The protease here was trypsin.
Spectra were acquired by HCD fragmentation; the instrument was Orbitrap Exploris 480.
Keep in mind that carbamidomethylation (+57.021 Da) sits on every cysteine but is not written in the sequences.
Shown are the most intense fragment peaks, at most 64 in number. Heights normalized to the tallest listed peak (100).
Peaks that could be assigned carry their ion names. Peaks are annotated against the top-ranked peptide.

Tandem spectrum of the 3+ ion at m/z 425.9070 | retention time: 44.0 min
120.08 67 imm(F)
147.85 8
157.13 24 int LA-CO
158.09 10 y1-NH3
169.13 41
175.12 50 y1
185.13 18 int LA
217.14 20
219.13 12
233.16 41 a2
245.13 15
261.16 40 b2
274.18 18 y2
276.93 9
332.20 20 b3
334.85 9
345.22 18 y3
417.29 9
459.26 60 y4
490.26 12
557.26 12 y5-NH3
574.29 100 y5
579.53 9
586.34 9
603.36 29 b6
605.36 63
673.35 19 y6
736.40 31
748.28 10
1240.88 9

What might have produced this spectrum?
- FLALGTVDNAVR: 0.99

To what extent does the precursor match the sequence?
Computed m/z 425.9067, giving +0.7 ppm error.

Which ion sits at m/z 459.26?
m/z 459.26 is labelled y4, which refers to the last 4 residues (NAVR), charge 1+.